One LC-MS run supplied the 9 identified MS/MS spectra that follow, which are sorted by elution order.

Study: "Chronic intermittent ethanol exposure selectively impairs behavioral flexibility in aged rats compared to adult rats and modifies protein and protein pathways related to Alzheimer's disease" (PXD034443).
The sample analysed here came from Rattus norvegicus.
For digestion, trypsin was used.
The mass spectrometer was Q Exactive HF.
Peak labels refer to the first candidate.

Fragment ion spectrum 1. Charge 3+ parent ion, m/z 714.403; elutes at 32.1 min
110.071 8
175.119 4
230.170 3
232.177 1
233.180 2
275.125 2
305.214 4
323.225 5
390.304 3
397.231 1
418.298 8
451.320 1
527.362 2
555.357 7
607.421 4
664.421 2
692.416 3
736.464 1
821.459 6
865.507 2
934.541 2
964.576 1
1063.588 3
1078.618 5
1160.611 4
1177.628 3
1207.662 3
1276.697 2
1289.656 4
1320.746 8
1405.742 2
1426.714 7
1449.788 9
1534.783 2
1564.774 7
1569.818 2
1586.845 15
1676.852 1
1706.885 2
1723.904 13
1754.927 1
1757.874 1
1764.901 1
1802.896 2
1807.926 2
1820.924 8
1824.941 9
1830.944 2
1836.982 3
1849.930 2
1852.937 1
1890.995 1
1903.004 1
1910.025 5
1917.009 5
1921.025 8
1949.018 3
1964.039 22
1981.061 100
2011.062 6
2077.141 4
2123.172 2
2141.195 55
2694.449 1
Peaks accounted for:
m/z 175.12: y1
m/z 607.42: y2
m/z 736.46: y3
m/z 865.51: y4
m/z 964.58: y5
m/z 1078.62: y6
m/z 1207.66: y7
m/z 1320.75: y8
m/z 1449.79: y9
m/z 1586.85: y10
m/z 1723.90: y11
m/z 418.30: b1
m/z 555.36: b2
m/z 692.42: b3
m/z 821.46: b4
m/z 934.54: b5
m/z 1063.59: b6
m/z 1177.63: b7
m/z 1276.70: b8
m/z 1405.74: b9
m/z 1534.78: b10
m/z 1569.82: y10-17
m/z 1706.89: y11-17
m/z 1160.61: b7-17
m/z 390.30: a1
m/z 527.36: a2
m/z 664.42: a3
m/z 2141.20: precursor
m/z 110.07: immonium H
m/z 305.21: whole tag
Hits: {"(tmtpro)-LHHELENVEEK(tmtpro)R": 0.99}
Mods: a TMTpro tag on the N-terminus and a TMTpro tag on K11

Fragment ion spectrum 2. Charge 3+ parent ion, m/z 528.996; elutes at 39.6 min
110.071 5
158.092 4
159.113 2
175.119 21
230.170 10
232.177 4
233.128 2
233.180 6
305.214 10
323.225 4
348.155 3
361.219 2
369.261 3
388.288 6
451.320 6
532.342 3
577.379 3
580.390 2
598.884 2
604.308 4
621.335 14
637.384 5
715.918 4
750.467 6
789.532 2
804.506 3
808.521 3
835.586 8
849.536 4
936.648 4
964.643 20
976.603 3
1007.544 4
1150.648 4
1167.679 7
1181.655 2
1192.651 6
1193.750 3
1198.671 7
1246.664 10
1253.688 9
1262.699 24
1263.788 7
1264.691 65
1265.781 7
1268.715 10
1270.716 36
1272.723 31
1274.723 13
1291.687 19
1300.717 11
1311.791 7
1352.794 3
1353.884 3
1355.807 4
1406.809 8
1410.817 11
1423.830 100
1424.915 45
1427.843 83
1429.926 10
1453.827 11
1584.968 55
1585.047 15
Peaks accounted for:
m/z 175.12: y1
m/z 361.22: y3
m/z 621.34: y5
m/z 1167.68: y7
m/z 532.34: b2
m/z 964.64: b3
m/z 1311.79: b6
m/z 158.09: y1-17
m/z 604.31: y5-17
m/z 1150.65: y7-17
m/z 936.65: a3
m/z 1584.97: precursor
m/z 305.21: whole tag
Hits: {"(tmtpro)-LNK(tmtpro)PYSVR": 0.90}
Mods: a TMTpro tag on the N-terminus and a TMTpro tag on K3

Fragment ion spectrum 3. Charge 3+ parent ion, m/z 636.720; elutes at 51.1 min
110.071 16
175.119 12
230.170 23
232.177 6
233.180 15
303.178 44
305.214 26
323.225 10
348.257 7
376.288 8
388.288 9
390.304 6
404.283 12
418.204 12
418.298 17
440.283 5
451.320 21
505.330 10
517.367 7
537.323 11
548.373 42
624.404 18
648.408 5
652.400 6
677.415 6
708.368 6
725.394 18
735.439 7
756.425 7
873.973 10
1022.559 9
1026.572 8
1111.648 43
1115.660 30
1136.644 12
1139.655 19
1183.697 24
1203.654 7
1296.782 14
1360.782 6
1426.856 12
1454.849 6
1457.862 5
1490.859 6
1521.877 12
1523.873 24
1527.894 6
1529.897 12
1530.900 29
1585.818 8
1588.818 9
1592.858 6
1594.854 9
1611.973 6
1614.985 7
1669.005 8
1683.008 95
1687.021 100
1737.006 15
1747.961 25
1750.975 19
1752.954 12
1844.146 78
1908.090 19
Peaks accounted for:
m/z 451.32: y1
m/z 548.37: y2
m/z 677.42: y3
m/z 1490.86: y7
m/z 418.30: b1
m/z 505.33: b2
m/z 652.40: b3
m/z 1360.78: b6
m/z 1426.86: y7-64
m/z 735.44: b4-64
m/z 1296.78: b6-64
m/z 390.30: a1
m/z 624.40: a3
m/z 305.21: whole tag
Hits: {"(tmtpro)-LSFM(ox)K(tmtpro)EPK(tmtpro)": 0.90}
Mods: a TMTpro tag on the N-terminus, oxidation on M4, a TMTpro tag on K5 and a TMTpro tag on K8

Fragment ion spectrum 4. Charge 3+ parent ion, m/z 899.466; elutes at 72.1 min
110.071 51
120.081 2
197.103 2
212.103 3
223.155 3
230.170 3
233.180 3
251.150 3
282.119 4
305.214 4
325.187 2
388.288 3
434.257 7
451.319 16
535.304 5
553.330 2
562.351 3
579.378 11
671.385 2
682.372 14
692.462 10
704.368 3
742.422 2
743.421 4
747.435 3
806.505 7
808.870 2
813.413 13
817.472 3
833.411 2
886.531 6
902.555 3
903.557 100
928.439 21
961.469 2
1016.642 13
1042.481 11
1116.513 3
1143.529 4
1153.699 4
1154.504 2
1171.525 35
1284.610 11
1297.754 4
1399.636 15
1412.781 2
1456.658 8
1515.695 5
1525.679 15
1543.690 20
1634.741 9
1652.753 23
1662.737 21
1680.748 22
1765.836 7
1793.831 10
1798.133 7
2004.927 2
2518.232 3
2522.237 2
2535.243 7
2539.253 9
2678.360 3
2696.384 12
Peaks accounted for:
m/z 451.32: y1
m/z 579.38: y2
m/z 692.46: y3
m/z 806.51: y4
m/z 903.56: y5
m/z 1016.64: y6
m/z 1153.70: y7
m/z 1297.75: y9
m/z 1412.78: y10
m/z 434.26: b1
m/z 535.30: b2
m/z 682.37: b3
m/z 813.41: b4
m/z 928.44: b5
m/z 1042.48: b6
m/z 1171.53: b7
m/z 1284.61: b8
m/z 1399.64: b9
m/z 1456.66: b10
m/z 1543.69: b11
m/z 1680.75: b12
m/z 1793.83: b13
m/z 2004.93: b15
m/z 562.35: y2-17
m/z 886.53: y5-17
m/z 1154.50: b7-17
m/z 1525.68: b11-18
m/z 1662.74: b12-18
m/z 1143.53: a7
m/z 1515.70: a11
m/z 1652.75: a12
m/z 1765.84: a13
m/z 2696.38: precursor
m/z 212.10: int. PN
m/z 223.16: int. HL-28
m/z 251.15: int. HL
m/z 282.12: int. GSH
m/z 325.19: int. LPN
m/z 110.07: immonium H
m/z 120.08: immonium F
m/z 305.21: whole tag
Hits: {"(tmtpro)-ETFMDNEIDGSHLPNLQK(tmtpro)": 0.99}
Mods: a TMTpro tag on the N-terminus and a TMTpro tag on K18

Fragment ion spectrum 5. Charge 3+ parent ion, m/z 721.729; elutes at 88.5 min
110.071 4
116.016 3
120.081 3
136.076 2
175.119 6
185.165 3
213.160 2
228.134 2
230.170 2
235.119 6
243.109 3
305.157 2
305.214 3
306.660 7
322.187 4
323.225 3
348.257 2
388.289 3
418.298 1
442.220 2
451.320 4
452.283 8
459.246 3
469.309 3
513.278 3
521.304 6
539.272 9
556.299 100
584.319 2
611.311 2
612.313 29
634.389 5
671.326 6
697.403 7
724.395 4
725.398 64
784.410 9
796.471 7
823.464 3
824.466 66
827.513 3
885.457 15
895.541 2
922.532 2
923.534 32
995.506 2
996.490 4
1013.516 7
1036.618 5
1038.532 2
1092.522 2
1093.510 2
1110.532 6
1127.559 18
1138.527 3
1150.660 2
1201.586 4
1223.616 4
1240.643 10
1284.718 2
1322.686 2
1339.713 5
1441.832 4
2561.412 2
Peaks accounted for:
m/z 175.12: y1
m/z 322.19: y2
m/z 459.25: y3
m/z 556.30: y4
m/z 671.33: y5
m/z 784.41: y6
m/z 885.46: y7
m/z 1013.52: y8
m/z 1127.56: y9
m/z 1240.64: y10
m/z 1339.71: y11
m/z 452.28: b1
m/z 612.31: b2
m/z 725.40: b3
m/z 824.47: b4
m/z 923.53: b5
m/z 1036.62: b6
m/z 1150.66: b7
m/z 305.16: y2-17
m/z 442.22: y3-17
m/z 539.27: y4-17
m/z 995.51: y8-18
m/z 996.49: y8-17
m/z 1110.53: y9-17
m/z 1223.62: y10-17
m/z 1322.69: y11-17
m/z 584.32: a2
m/z 697.40: a3
m/z 796.47: a4
m/z 895.54: a5
m/z 185.17: int. LV-28
m/z 213.16: int. LV
m/z 228.13: int. LN
m/z 235.12: int. PH
m/z 243.11: int. NQ
m/z 110.07: immonium H
m/z 120.08: immonium F
m/z 305.21: whole tag
Hits: {"(tmtpro)-FC(cam)LVVLNQTLDPHFR": 0.99}
Mods: a TMTpro tag on the N-terminus and carbamidomethylation on C2

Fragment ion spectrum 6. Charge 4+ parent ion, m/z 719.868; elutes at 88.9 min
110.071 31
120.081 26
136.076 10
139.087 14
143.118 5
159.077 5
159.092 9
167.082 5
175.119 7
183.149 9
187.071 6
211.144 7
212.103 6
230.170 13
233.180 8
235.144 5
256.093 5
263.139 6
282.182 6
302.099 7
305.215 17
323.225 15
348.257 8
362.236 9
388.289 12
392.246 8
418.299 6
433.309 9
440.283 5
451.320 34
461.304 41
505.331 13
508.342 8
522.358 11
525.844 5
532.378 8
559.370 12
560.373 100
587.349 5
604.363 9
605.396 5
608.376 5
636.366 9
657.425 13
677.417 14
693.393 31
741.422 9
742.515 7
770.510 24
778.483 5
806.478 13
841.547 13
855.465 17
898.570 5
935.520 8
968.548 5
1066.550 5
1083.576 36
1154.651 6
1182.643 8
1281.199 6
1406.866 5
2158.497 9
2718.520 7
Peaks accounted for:
m/z 451.32: y1
m/z 522.36: y2
m/z 392.25: b1
m/z 505.33: b2
m/z 636.37: b3
m/z 693.39: b4
m/z 806.48: b5
m/z 935.52: b6
m/z 433.31: y1-18
m/z 605.40: y3-18
m/z 608.38: a3
m/z 778.48: a5
m/z 305.22: whole tag
Hits: {"(tmtpro)-SIMGLEGEDEGAISMLSDNTAK(tmtpro)": 0.90}
Mods: a TMTpro tag on the N-terminus and a TMTpro tag on K22

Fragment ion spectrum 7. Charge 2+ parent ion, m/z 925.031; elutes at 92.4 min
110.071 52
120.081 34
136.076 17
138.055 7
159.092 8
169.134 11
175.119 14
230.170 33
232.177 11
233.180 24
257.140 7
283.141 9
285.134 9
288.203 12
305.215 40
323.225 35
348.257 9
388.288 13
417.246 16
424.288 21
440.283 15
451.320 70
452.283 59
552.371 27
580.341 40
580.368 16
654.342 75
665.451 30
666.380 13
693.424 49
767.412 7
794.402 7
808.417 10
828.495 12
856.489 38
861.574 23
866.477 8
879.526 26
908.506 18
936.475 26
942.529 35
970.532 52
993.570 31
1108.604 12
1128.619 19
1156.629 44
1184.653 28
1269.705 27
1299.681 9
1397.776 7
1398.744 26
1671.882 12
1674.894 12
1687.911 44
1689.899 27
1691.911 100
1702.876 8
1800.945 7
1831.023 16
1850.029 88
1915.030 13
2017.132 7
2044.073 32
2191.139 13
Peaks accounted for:
m/z 451.32: y1
m/z 580.37: y2
m/z 879.53: y4
m/z 993.57: y5
m/z 1397.78: y8
m/z 452.28: b1
m/z 580.34: b2
m/z 693.42: b3
m/z 856.49: b4
m/z 970.53: b5
m/z 1269.71: b7
m/z 1398.74: b8
m/z 424.29: a1
m/z 828.50: a4
m/z 120.08: immonium F
m/z 136.08: immonium Y
m/z 159.09: immonium W
m/z 305.22: whole tag
Hits: {"(tmtpro)-FQLYNWLEK(tmtpro)": 0.99}
Mods: a TMTpro tag on the N-terminus and a TMTpro tag on K9

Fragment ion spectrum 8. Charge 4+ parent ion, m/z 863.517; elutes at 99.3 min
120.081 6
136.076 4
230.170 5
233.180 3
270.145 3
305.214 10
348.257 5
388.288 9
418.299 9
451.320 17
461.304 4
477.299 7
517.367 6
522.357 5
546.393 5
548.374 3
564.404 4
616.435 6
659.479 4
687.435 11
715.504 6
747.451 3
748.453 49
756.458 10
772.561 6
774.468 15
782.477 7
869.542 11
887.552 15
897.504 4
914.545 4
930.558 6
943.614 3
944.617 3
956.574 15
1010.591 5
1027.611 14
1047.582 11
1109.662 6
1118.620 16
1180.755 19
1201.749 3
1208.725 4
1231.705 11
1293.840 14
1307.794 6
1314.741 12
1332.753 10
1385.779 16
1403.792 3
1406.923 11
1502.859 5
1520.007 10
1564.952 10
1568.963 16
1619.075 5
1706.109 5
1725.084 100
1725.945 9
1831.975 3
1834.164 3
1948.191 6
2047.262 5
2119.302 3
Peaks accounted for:
m/z 451.32: y1
m/z 522.36: y2
m/z 748.45: y4
m/z 1180.76: y5
m/z 1293.84: y6
m/z 1406.92: y7
m/z 1520.01: y8
m/z 1619.08: y9
m/z 1706.11: y10
m/z 1834.16: y11
m/z 2119.30: y14
m/z 477.30: b2
m/z 687.44: b4
m/z 774.47: b5
m/z 887.55: b6
m/z 1047.58: b7
m/z 1118.62: b8
m/z 1231.71: b9
m/z 1332.75: b10
m/z 1403.79: b11
m/z 1502.86: b12
m/z 756.46: b5-18
m/z 869.54: b6-18
m/z 1314.74: b10-18
m/z 1385.78: b11-18
m/z 348.26: a1
m/z 546.39: int. LK(tmtpro)
m/z 659.48: int. LLK(tmtpro)
m/z 772.56: int. LLLK(tmtpro)
m/z 305.21: whole tag
Hits: {"(tmtpro)-ATPLSLC(cam)ALTAVDQSVLLLK(tmtpro)PEAK(tmtpro)": 0.99}
Mods: a TMTpro tag on the N-terminus, carbamidomethylation on C7, a TMTpro tag on K20 and a TMTpro tag on K24

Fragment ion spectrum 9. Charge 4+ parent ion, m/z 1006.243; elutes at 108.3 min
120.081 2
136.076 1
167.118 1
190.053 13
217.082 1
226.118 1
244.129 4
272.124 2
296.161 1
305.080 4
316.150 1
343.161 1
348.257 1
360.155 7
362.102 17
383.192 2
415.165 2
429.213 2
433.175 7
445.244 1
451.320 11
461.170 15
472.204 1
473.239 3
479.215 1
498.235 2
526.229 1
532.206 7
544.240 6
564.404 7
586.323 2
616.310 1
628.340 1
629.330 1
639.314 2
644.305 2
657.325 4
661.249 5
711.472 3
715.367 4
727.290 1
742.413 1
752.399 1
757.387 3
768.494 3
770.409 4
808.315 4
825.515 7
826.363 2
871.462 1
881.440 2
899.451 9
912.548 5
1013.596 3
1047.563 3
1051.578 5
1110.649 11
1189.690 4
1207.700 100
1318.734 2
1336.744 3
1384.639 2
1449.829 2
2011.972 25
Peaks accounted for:
m/z 451.32: y1
m/z 564.40: y2
m/z 711.47: y3
m/z 768.49: y4
m/z 825.52: y5
m/z 912.55: y6
m/z 1013.60: y7
m/z 1110.65: y8
m/z 1207.70: y9
m/z 1336.74: y10
m/z 1449.83: y11
m/z 190.05: b1
m/z 305.08: b2
m/z 362.10: b3
m/z 461.17: b4
m/z 532.21: b5
m/z 661.25: b6
m/z 808.32: b7
m/z 1189.69: y9-18
m/z 1318.73: y10-18
m/z 433.18: a4
m/z 217.08: int. SE
m/z 272.12: int. DGV
m/z 296.16: int. PPT
m/z 316.15: int. VSE
m/z 343.16: int. DGVA
m/z 360.16: int. PFD
m/z 383.19: int. PPTS
m/z 429.21: int. PSPF
m/z 473.24: int. PFDL
m/z 479.22: int. SEYV
m/z 544.24: int. PSPFD
m/z 586.32: int. PFDLL
m/z 657.33: int. PSPFDL
m/z 715.37: int. PFDLLE
m/z 120.08: immonium F
m/z 136.08: immonium Y
Hits: {"(ac)-M(ox)DGVAEFSEYVSETVDVPSPFDLLEPPTSGGFLK(tmtpro)": 0.99}
Mods: acetylation on the N-terminus, oxidation on M1 and a TMTpro tag on K34